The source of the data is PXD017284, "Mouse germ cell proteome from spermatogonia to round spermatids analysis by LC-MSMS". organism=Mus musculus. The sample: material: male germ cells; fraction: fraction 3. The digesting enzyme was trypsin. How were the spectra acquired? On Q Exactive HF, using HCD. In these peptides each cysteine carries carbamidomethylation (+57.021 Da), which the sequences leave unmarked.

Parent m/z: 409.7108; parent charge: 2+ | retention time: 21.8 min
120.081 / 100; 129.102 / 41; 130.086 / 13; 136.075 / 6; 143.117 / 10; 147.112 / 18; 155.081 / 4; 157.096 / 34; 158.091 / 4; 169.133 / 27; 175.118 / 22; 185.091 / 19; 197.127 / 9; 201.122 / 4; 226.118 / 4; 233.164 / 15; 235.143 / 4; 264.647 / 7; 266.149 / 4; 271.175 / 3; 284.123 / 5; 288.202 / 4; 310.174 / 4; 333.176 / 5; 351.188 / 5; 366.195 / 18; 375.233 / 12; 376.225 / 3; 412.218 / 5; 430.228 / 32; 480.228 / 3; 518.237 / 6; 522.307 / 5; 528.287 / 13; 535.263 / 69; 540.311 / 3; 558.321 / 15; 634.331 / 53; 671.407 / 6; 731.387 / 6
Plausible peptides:
1) SPVCSLR 99%
Mods: only the fixed ones
Theoretical neutral mass: 817.4116 Da
Mass error: -5.6 ppm
Backbone bonds with an ion: 6 of 6
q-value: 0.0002
From protein: Exosome complex component RRP46 (Exosc5, Q9CRA8)
Location: 23-29
Taxon: Mus musculus
Observed mass: 817.407 Da
Residues whose order the peaks leave open: none
Fragment annotation:
120.081 / 100 "none"; 129.102 / 41 "none"; 130.086 / 13 "none"; 136.075 / 6 "none"; 143.117 / 10 "none"; 147.112 / 18 "none"; 155.081 / 4 "none"; 157.096 / 34 "a2"; 158.091 / 4 "y1-17"; 169.133 / 27 "int. PV-28"; 175.118 / 22 "y1"; 185.091 / 19 "b2"; 197.127 / 9 "int. PV"; 201.122 / 4 "int. SL"; 226.118 / 4 "none"; 233.164 / 15 "none"; 235.143 / 4 "none"; 264.647 / 7 "none"; 266.149 / 4 "b3-18"; 271.175 / 3 "y2-17"; 284.123 / 5 "none"; 288.202 / 4 "y2"; 310.174 / 4 "none"; 333.176 / 5 "none"; 351.188 / 5 "none"; 366.195 / 18 "y6^2"; 375.233 / 12 "y3"; 376.225 / 3 "none"; 412.218 / 5 "none"; 430.228 / 32 "none"; 480.228 / 3 "none"; 518.237 / 6 "y4-17"; 522.307 / 5 "none"; 528.287 / 13 "none"; 535.263 / 69 "y4"; 540.311 / 3 "none"; 558.321 / 15 "none"; 634.331 / 53 "y5"; 671.407 / 6 "none"; 731.387 / 6 "y6"